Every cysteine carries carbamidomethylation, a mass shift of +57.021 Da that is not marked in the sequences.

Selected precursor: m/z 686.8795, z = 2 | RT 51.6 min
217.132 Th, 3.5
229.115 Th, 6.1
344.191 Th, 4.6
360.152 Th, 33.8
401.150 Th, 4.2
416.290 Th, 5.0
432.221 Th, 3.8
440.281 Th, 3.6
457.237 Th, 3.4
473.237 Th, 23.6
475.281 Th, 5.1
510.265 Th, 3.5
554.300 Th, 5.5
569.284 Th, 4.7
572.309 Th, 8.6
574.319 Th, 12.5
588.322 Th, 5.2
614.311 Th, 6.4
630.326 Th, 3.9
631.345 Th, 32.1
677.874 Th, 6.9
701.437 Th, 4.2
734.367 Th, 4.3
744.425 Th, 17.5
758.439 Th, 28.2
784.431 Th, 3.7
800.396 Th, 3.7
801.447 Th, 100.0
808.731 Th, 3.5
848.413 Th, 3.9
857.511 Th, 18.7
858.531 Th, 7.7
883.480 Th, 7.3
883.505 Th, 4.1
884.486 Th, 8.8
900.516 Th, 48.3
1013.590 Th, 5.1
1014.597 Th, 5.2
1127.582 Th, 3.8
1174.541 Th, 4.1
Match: EVMLVGIGDK[Carbamyl]IR
Posterior probability: 85%
Could also be: another sequence or form - 15%
Modified residues: carbamylation on K10
Chemical formula: C59H105N17O18S
Theoretical neutral mass: 1371.7544 Da
Precursor error: -7.3 ppm
Share of listed intensity explained: 69%
Interpreted peaks:
217.132 Th, 3.5 [none]
229.115 Th, 6.1 [b2]
344.191 Th, 4.6 [none]
360.152 Th, 33.8 [b3]
401.150 Th, 4.2 [none]
416.290 Th, 5.0 [none]
432.221 Th, 3.8 [none]
440.281 Th, 3.6 [none]
457.237 Th, 3.4 [int IGDK[Carbamyl]]
473.237 Th, 23.6 [b4]
475.281 Th, 5.1 [none]
510.265 Th, 3.5 [none]
554.300 Th, 5.5 [b5-H2O]
569.284 Th, 4.7 [none]
572.309 Th, 8.6 [b5]
574.319 Th, 12.5 [y4]
588.322 Th, 5.2 [none]
614.311 Th, 6.4 [y5-NH3]
630.326 Th, 3.9 [none]
631.345 Th, 32.1 [y5]
677.874 Th, 6.9 [p-H2O^2]
701.437 Th, 4.2 [none]
734.367 Th, 4.3 [none]
744.425 Th, 17.5 [y6]
758.439 Th, 28.2 [none]
784.431 Th, 3.7 [none]
800.396 Th, 3.7 [none]
801.447 Th, 100.0 [y7]
808.731 Th, 3.5 [none]
848.413 Th, 3.9 [none]
857.511 Th, 18.7 [none]
858.531 Th, 7.7 [none]
883.480 Th, 7.3 [y8-NH3]
883.505 Th, 4.1 [none]
884.486 Th, 8.8 [none]
900.516 Th, 48.3 [y8]
1013.590 Th, 5.1 [y9]
1014.597 Th, 5.2 [y9 iso1]
1127.582 Th, 3.8 [none]
1174.541 Th, 4.1 [none]

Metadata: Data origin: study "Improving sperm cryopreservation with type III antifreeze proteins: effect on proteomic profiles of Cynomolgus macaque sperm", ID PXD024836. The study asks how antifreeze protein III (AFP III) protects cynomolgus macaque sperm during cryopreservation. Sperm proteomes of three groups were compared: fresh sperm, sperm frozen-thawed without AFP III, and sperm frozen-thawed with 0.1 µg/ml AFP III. The protease here was trypsin. Spectrometer: timsTOF Pro.